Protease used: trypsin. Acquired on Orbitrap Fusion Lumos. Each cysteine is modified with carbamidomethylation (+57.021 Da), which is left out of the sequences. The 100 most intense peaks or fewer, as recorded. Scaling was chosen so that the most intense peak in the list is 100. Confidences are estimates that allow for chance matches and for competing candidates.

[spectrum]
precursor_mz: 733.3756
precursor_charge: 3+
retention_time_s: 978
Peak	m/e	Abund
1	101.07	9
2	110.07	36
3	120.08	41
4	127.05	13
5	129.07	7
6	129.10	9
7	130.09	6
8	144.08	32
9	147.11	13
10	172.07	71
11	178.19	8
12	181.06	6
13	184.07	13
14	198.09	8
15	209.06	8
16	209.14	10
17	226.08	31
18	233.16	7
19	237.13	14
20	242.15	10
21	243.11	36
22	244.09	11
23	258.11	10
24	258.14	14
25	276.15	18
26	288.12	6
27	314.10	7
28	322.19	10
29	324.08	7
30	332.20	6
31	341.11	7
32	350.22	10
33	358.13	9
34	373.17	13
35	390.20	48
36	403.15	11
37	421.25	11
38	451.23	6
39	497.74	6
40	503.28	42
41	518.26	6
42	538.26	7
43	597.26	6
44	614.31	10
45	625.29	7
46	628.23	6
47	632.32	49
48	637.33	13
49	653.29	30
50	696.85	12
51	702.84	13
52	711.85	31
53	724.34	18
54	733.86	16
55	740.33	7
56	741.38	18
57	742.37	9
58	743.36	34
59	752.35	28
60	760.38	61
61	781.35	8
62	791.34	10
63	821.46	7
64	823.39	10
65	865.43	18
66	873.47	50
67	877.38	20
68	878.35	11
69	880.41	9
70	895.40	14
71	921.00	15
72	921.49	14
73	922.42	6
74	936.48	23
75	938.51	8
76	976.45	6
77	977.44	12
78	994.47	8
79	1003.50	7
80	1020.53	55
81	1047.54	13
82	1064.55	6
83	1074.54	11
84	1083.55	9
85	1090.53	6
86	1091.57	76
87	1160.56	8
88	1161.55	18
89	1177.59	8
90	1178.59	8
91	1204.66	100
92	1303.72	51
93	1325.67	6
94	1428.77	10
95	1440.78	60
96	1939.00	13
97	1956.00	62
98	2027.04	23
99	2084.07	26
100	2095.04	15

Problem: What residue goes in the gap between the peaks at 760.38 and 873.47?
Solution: Gap 113.09: leucine or isoleucine (L/I), residue mass 113.08.

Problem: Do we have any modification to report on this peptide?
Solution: No, there is none to report.

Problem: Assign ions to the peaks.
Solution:
- 147.11: y1+ +K
- 276.15: y2+ +E
- 390.20: y3+ +N
- 503.28: y4+ +L
- 632.32: y5+ +E
- 760.38: y6+ +Q
- 873.47: y7+ +L
- 1020.53: y8+ +F
- 1091.57: y9+ +A
- 1204.66: y10+ +L
- 1303.72: y11+ +V
- 1440.78: y12+ +H
- 921.00: y16++
- 1956.00: y17+ +D
- 2027.04: y18+ +A
- 2084.07: y19+ +G
- 172.07: b2+ +NG
- 243.11: b3+ +A
- 358.13: b4+ +D
- 895.40: b9+
- 497.74: b10++ +V
- 1178.59: b12+ +LA
- 129.10: y1-H2O+
- 130.09: y1-NH3+
- 258.14: y2-H2O+
- 373.17: y3-NH3+
- 614.31: y5-H2O+
- 743.36: y6-NH3+
- 1003.50: y8-NH3+
- 1074.54: y9-NH3+
- 1939.00: y17-NH3+
- 226.08: b3-NH3+
- 341.11: b4-NH3+
- 740.33: b8-H2O+
- 877.38: b9-H2O+
- 878.35: b9-NH3+
- 976.45: b10-H2O+
- 977.44: b10-NH3+
- 1160.56: b12-H2O+
- 1161.55: b12-NH3+
- 144.08: a2+
- 129.07: GA internal
- 209.14: HV-CO internal
- 237.13: HV internal
- 242.15: LQ internal
- 244.09: NE internal
- 258.11: QE internal
- 288.12: SEA internal
- 322.19: ALH internal
- 350.22: LHV internal
- 403.15: ADSE internal
- 421.25: ALHV internal
- 451.23: EALH internal
- 518.26: FLQE internal
- 101.07: immonium Q
- 110.07: immonium H
- 120.08: immonium F

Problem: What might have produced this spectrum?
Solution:
1) NGADSEALHVLAFLQELNEK (confident)